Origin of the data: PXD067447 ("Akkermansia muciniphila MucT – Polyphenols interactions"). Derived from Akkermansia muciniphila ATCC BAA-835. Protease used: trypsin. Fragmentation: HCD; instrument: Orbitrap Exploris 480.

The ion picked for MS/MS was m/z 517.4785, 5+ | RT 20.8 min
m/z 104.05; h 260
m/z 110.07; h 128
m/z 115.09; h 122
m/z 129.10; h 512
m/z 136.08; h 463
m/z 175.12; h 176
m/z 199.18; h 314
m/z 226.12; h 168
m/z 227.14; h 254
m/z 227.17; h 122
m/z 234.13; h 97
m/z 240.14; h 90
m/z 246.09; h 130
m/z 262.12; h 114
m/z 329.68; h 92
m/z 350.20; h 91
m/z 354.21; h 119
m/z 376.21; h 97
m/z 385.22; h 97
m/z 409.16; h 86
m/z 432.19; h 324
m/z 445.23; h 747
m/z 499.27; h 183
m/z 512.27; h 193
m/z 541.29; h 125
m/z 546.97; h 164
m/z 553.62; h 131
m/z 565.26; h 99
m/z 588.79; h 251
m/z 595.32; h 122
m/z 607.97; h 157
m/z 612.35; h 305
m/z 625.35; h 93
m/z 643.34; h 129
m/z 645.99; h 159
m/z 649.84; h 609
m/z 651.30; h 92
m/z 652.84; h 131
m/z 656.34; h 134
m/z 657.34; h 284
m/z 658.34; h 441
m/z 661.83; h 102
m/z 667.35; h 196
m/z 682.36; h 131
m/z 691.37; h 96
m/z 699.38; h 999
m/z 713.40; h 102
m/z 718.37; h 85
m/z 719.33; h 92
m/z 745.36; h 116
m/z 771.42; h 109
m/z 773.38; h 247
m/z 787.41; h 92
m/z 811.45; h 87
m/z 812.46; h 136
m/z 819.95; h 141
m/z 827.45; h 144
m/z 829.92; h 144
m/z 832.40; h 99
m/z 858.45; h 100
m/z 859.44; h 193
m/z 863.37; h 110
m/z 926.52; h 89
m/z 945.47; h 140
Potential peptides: {"ILEKGDMASPQKPVYNISLNHTK": 0.75, "ILEKGDMASPQKPVYNLSLNHTK": 0.20}
Labelled peaks (top candidate): 385.22 -> y3, 499.27 -> y4, 612.35 -> y5, 699.38 -> y6, 350.20 -> y6(2+), 812.46 -> y7, 926.52 -> y8, 643.34 -> y11(2+), 771.42 -> y13(2+), 819.95 -> y14(2+), 546.97 -> y14(3+), 227.17 -> b2, 787.41 -> b7, 858.45 -> b8, 945.47 -> b9, 649.84 -> b12(2+), 129.10 -> y1-H2O, 595.32 -> y5-NH3, 682.36 -> y6-NH3, 811.45 -> y14-NH3(2+), 199.18 -> a2, 226.12 -> int(PQ), 354.21 -> int(PQK), 432.19 -> int(KGDM), 713.40 -> int(PQKPVY), 104.05 -> Imm-M, 110.07 -> Imm-H, 136.08 -> Imm-Y